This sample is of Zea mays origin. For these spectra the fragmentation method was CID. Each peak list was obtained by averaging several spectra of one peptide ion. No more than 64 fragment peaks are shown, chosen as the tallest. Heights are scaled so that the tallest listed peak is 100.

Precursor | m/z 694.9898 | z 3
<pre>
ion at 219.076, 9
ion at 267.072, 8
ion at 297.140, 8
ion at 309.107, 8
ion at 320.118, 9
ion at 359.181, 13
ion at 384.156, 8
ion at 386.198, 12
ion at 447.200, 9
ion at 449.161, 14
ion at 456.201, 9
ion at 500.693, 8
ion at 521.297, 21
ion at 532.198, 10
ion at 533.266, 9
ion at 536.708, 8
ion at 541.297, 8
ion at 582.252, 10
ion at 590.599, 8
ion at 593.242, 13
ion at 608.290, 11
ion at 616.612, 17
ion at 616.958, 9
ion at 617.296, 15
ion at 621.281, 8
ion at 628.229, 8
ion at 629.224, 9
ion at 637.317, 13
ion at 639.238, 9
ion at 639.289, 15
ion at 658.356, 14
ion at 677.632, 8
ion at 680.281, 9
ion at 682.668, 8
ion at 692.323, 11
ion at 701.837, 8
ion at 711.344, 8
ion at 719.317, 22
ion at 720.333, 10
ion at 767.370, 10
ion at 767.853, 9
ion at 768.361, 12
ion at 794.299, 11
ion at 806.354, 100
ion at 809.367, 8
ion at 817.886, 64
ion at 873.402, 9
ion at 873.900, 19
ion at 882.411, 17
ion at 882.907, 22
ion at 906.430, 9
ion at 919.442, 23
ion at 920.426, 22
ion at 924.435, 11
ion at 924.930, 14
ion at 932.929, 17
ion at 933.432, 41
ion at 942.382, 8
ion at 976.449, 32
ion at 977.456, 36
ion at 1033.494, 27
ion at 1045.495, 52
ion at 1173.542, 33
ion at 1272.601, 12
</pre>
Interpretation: MSTETNFVQGSDQHNFLK
ID confidence: firm, 99%
Formula: C89H135N25O31S
Calculated mass: 2081.9477 Da
Marked peaks: 219.076 -> b(2); 320.118 -> b(3); 449.161 -> b(4); 521.297 -> y(4); 532.198 -> b(5)-H2O; 658.356 -> y(5); 701.837 -> y(12)-NH3 2+; 767.370 -> y(13) 2+; 794.299 -> b(7)-NH3; 809.367 -> y(14)-NH3 2+; 817.886 -> y(14) 2+; 873.402 -> y(15)-H2O 2+; 873.900 -> y(15)-NH3 2+; 882.411 -> y(15) 2+; 882.907 -> y(15) 2+ M+1; 924.435 -> y(16)-NH3 2+; 924.930 -> y(16)-NH3 2+ M+1; 932.929 -> y(16) 2+; 976.449 -> y(17) 2+; 1045.495 -> y(9); 1173.542 -> y(10); 1272.601 -> y(11)